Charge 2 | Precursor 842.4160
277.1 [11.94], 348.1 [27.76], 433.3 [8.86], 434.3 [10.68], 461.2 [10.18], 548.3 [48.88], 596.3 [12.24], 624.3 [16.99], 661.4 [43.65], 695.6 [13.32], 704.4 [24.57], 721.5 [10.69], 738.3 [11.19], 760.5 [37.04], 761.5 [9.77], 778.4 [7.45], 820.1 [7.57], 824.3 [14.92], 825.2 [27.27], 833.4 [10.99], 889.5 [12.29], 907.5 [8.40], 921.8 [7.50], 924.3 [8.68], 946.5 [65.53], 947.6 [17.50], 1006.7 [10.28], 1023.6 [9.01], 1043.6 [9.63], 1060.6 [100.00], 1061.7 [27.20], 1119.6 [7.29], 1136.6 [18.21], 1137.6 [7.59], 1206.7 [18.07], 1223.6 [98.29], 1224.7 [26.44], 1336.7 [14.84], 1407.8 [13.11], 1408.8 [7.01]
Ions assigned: y4 434.3 | y5 +N 548.3 | y6 +I 661.4 | y7 +V 760.5 | y8 +E 889.5 | y9 +G 946.5 | y10 +N 1060.6 | y11 +Y 1223.6 | y12 +L 1336.7 | y13 +A 1407.8 | y13²⁺ 704.4 | b2 +FE 277.1 | b3 +A 348.1 | b4 +L 461.2 | b5 +Y 624.3 | b6 +N 738.3 | b8 +GE 924.3 | b9 +V 1023.6 | b10 +I 1136.6 | y10-NH3 1043.6 | y11-NH3 1206.7 | b6-NH3 721.5 | b7-NH3 778.4 | b8-NH3 907.5 | b10-NH3 1119.6 | a4 433.3 | a5 596.3 | parent-H2O²⁺ 833.4 | y7 iso1 761.5 | y9 iso1 947.6 | y10 iso1 1061.7 | b10 iso1 1137.6 | y11 iso1 1224.7
Candidate peptides:
- FEALYNGEVINTGEK	99%
Modified residues: none
Elemental formula: C75H114N18O26
Calculated mass: 1682.8152 Da
Error: +1.4 ppm
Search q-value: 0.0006
Protein: Glucose-6-phosphate isomerase (pgi, A0A1M5WR47)
Residues: 79-93
Organism: Butyrivibrio fibrisolvens
Precursor neutral mass: 1682.817 Da

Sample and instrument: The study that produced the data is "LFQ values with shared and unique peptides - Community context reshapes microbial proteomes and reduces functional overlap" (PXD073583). Experimental condition: medium: YCFA medium. Enzyme used for proteolysis: trypsin. Fragmentation type: CID. Fragments were measured at unit resolution, so match them within 0.5 m/z.